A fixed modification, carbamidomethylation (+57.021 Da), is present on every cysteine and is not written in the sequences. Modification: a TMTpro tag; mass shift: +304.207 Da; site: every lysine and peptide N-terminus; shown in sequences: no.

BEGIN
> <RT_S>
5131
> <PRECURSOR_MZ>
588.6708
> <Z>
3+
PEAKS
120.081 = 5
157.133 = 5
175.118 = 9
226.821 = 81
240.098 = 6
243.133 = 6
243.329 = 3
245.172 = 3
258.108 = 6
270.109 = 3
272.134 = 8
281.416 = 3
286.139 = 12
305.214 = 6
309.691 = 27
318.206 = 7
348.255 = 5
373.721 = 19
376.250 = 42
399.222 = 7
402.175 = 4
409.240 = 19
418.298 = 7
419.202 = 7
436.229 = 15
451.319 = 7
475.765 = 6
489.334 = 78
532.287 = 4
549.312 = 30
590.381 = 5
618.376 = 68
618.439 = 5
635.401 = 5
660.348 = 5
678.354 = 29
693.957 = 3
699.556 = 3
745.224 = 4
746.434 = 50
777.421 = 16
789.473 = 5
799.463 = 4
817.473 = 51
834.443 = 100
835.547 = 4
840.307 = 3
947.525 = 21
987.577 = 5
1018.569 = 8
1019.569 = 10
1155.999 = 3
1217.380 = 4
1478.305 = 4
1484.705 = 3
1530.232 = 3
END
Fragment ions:
m/z 175.118: y1 +R
m/z 436.229: y3 +FN
m/z 549.312: y4 +L
m/z 678.354: y5 +E
m/z 777.421: y6 +V
m/z 834.443: y7 +G
m/z 947.525: y8 +I
m/z 1018.569: y9 +A
m/z 376.250: b1 +A
m/z 489.334: b2 +L
m/z 618.376: b3 +E
m/z 746.434: b4 +Q
m/z 817.473: b5 +A
m/z 987.577: b7 +IG
m/z 272.134: y2-NH3
m/z 419.202: y3-NH3
m/z 532.287: y4-NH3
m/z 660.348: y5-H2O
m/z 799.463: b5-H2O
m/z 348.255: a1
m/z 590.381: a3
m/z 789.473: a5
m/z 240.098: internal EQ-H2O
m/z 243.133: internal LE
m/z 258.108: internal EQ
m/z 286.139: internal GVE
m/z 399.222: internal IGVE
m/z 120.081: imm. F
m/z 305.214: intact tag
m/z 1019.569: y9 M+1
Match: ALEQAIGVELFNR
Chance of being right: 99%
Chemical formula: C73[13C]7H131N19[15N]2O23
Share of listed intensity explained: 73%
Cleavages seen: 11 of 12
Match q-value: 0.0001
Observed mass: 1762.991 Da

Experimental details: Protease: trypsin. The measurements were made on Orbitrap Fusion Lumos.